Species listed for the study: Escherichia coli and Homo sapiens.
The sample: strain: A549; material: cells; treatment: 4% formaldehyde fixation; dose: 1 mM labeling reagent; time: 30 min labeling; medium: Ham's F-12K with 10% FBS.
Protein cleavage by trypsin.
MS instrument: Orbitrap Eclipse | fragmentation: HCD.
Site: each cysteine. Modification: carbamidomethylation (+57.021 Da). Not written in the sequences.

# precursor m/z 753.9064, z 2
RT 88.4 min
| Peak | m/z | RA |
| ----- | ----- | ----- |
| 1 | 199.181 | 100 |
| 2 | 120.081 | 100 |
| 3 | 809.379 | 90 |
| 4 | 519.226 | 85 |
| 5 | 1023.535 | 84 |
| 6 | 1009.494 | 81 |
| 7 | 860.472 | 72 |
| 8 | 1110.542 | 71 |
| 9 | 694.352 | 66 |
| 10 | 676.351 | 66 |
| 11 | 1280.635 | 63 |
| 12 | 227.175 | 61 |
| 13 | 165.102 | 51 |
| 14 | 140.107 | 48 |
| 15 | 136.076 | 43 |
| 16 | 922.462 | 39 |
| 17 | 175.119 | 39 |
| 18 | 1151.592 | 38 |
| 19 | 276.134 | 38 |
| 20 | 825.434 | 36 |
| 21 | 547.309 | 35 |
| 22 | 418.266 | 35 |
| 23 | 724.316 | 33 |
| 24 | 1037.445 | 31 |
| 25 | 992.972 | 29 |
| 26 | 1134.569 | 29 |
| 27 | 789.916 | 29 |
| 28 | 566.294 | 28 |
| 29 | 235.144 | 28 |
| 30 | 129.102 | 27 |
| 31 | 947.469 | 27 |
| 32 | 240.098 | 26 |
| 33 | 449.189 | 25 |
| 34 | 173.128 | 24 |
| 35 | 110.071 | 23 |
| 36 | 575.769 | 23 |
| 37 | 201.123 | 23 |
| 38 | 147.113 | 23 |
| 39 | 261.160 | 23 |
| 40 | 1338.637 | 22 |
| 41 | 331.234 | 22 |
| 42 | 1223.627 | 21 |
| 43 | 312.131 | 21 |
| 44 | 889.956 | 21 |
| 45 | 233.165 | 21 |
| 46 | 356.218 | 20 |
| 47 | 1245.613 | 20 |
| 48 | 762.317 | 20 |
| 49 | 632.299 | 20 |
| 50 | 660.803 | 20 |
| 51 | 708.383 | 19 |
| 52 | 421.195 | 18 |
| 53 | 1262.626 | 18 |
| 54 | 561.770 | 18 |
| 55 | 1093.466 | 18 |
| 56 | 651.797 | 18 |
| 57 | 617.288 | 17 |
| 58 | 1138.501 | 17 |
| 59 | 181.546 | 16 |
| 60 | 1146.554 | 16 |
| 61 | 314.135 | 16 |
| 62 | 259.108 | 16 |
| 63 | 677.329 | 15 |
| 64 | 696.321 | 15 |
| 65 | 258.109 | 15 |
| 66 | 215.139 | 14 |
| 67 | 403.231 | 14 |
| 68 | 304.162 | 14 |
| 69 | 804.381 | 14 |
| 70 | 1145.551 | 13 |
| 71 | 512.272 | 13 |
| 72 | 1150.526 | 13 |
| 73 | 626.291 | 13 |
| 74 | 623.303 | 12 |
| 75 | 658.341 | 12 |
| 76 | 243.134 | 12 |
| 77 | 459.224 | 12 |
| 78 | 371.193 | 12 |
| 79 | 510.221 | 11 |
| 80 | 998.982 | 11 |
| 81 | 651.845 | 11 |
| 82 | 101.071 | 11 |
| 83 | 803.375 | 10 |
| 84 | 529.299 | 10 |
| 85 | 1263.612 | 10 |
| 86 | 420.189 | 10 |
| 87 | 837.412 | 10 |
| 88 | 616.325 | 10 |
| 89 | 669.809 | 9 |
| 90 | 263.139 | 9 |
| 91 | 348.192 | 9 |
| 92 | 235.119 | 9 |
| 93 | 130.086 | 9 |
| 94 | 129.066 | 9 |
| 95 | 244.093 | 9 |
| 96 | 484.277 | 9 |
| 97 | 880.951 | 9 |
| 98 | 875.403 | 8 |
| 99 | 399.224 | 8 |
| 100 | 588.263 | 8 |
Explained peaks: y1 147.113 | y2 331.234 | y3 418.266 | y4 547.309 | y5 676.351 | y6 860.472 | y7 1023.535 | y7^2 512.272 | y8 1151.592 | y9 1280.635 | b2 227.175 | b3 356.218 | b4 484.277 | y1-H2O 129.102 | y1-NH3 130.086 | y4-H2O 529.299 | y5-H2O 658.341 | y8-NH3 1134.569 | y9-H2O 1262.626 | y9-NH3 1263.612 | a2 199.181 | internal-LEQ 371.193 | imm Q 101.071 | imm Y 136.076
Call: LLEQYK[+56.0262]EESK[+56.0262]K, probable
Explained intensity: 31%; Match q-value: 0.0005; Measured neutral mass: 1505.798 Da; Residues whose order the peaks leave open: none